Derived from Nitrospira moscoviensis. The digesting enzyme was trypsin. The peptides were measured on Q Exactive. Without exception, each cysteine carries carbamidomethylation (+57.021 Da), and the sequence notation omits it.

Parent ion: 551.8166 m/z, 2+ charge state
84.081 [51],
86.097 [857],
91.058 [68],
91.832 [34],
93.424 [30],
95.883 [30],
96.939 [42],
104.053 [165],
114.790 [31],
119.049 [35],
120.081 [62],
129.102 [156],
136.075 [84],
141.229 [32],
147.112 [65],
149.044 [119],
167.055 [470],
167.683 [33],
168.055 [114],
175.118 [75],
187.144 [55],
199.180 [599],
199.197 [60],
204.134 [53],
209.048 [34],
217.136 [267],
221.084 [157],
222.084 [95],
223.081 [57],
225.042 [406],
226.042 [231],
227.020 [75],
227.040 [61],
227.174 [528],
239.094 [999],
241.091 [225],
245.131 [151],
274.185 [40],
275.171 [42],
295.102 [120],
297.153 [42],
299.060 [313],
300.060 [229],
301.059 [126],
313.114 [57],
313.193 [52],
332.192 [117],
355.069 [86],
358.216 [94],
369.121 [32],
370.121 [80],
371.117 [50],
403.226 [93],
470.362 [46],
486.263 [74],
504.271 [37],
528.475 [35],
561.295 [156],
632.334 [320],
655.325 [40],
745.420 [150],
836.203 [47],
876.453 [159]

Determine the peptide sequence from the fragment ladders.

The precursor sits at m/z 551.8166 with charge 2+, so the neutral mass is 1101.619 Da.

y ladder from the C-terminus, baseline water + proton = 19.018:
y1 147.112: +128.094 = K
y2 204.134: +57.022 = G
y3 275.171: +71.037 = A
y4 332.192: +57.021 = G
y5 403.226: +71.034 = A
y6 504.271: +101.045 = T
y7 561.295: +57.024 = G
y8 632.334: +71.039 = A
y9 745.420: +113.086 = L/I
y10 876.453: +131.033 = M
The whole peptide (MH+) lies 226.17 above the last y ion, matching perhaps L/I + L/I

b ladder as read from the N-terminus, with a proton (1.007) as the base:
b2 227.174: +226.167 = perhaps L/I + L/I
b3 358.216: +131.042 = M

Together the steps give (226.167 Da)MLAGTAGAGK, with each open stretch written as its mass. I and L are not distinguished.

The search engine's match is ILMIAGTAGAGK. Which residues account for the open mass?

226.167 = IL (calculated 226.168)
Whole peptide: calculated 1101.622 Da, measured 1101.619.

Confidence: near certain
Peak labels:
86.097	immonium L/I
199.180	a2
227.174	b2
632.334	y8
104.053	immonium M
876.453	y10
129.102	y1-H2O
561.295	y7
745.420	y9
332.192	y4
358.216	b3
403.226	y5
486.263	y6-H2O
147.112	y1
204.134	y2
84.081	immonium K-NH3
275.171	y3
504.271	y6